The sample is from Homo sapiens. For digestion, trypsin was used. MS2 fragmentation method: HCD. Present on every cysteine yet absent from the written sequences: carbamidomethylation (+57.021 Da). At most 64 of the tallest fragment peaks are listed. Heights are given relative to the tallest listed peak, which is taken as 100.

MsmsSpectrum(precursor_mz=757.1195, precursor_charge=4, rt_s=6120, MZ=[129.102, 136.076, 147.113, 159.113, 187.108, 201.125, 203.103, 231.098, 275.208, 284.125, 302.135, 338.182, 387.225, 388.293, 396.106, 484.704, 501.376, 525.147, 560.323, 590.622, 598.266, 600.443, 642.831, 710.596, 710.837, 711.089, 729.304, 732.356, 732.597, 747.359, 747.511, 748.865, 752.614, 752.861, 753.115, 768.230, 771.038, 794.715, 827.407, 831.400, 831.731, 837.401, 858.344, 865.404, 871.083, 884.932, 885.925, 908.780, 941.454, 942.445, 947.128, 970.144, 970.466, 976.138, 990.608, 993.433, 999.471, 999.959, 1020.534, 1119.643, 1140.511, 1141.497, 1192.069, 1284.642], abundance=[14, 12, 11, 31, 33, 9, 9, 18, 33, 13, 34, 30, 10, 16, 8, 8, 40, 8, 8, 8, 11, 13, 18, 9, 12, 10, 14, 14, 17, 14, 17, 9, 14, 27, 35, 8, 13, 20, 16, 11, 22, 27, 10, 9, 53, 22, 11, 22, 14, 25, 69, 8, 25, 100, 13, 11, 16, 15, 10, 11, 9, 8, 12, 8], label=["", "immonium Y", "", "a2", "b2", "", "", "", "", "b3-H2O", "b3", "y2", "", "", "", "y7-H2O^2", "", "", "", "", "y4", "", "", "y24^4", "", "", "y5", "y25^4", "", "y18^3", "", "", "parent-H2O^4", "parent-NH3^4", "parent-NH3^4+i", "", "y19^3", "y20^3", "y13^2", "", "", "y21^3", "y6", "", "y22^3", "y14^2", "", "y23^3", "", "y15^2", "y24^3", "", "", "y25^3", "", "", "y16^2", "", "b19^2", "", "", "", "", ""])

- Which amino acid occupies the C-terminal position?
  Arginine [R].

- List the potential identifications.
  1. VSDLTQAANKNN[+0.9840]DALRQAKQEMMEYR, 90%
2. VSDLTQAANKN[+0.9840]NDALRQAKQEMMEYR, 5%